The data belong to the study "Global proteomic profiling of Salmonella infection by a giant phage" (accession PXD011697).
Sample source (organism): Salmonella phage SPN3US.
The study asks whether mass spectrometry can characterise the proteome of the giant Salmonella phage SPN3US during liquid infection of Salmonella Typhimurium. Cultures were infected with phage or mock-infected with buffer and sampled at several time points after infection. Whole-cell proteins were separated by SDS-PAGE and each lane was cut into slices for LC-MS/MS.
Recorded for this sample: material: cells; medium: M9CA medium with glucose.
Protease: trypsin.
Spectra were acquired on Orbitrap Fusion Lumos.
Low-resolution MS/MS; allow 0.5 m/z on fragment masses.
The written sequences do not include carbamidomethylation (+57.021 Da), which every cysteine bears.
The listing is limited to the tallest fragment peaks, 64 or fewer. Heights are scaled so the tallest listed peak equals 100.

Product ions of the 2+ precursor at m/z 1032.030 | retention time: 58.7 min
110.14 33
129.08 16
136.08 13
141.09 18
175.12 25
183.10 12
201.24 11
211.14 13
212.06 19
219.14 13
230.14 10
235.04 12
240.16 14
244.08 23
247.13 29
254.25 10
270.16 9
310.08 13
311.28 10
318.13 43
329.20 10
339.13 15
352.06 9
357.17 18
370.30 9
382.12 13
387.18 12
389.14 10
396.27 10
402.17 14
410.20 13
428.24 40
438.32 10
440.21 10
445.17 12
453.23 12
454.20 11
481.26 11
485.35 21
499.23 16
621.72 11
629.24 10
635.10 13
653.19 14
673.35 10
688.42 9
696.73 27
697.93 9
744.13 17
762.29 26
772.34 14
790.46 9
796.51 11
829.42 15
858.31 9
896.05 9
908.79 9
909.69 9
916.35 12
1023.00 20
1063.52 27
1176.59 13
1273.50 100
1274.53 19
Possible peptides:
1. VFAYATHPIFSGNAANNLR (0.99)
Mods: none
Chemical formula: C94H139N27O26
Monoisotopic mass: 2062.0385 Da
Share of listed intensity explained: 47%
Bonds covered: 11 of 18
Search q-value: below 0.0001
Observed mass: 2062.045 Da
Order not shown by the fragments: V1-F2, A5-T6, G12-N16, N17-L18
Peak labels: imm H 110.14 | imm Y 136.08 | y1+ 175.12 | a2+ 219.14 | b2+ 247.13 | y2-H2O+ 270.16 | b3+ 318.13 | y3+ 402.17 | a4+ 453.23 | b4+ 481.26 | y4-NH3+ 499.23 | b6+ 653.19 | a7+ 762.29 | y7+ or b7-H2O+ 772.34 | b7+ 790.46 | y8+ 829.42 | y9+ 916.35 | precursor-H2O++ 1023.00 | y10+ 1063.52 | y11+ 1176.59 | y12+ 1273.50 | y12+ M+1 1274.53